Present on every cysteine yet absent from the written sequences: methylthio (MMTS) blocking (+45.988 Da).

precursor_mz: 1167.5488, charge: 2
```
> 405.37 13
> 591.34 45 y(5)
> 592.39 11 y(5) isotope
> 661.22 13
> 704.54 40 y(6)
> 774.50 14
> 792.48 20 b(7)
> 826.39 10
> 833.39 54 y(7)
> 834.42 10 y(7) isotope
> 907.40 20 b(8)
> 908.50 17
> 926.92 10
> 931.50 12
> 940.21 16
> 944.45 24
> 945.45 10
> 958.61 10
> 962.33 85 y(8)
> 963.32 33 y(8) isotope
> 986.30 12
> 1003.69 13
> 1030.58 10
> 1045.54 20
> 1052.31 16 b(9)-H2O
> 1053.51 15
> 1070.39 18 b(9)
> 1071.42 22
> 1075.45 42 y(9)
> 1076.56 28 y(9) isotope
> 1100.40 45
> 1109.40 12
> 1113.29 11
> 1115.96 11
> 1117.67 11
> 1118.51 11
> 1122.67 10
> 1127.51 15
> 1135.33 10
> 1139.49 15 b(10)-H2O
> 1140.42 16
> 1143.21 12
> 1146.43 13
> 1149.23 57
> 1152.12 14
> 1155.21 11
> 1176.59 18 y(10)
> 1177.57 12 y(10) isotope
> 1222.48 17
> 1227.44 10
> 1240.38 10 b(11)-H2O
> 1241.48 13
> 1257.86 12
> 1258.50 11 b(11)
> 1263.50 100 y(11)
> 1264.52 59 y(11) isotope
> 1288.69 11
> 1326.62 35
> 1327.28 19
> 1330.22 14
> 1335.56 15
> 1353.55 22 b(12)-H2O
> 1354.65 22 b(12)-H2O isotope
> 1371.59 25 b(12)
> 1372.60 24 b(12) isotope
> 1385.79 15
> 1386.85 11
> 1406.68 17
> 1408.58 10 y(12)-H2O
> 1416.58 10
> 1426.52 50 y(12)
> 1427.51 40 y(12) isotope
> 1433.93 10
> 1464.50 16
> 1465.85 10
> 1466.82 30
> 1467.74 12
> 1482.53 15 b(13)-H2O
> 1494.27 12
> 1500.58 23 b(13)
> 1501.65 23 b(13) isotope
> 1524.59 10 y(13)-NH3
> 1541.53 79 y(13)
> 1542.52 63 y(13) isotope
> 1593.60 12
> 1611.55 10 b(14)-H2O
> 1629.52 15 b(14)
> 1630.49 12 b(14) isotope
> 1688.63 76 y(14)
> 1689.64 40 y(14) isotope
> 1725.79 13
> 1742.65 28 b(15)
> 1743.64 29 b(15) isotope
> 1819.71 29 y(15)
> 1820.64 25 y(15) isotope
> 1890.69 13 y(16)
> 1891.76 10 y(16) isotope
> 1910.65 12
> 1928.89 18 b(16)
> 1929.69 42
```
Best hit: LLSEAMFDYSTLEELWNSGK with an M+1 precursor, 0.90
PTMs: none | Elemental formula: C105H157N23O35S | Calculated mass: 2332.0933 Da | Share of listed intensity explained: 61% | Neutral mass: 2333.083 Da (M+1 peak) | Stretches of unproven order: L1-E4, N17-K20

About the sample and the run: The sample material stems from Bemisia tabaci. The sample: material: whole adult insects; medium: cotton seedlings. Proteins were cut into peptides with trypsin. The peptides were measured on LTQ Orbitrap Velos. The fragment scans are low resolution (about ±0.5 m/z).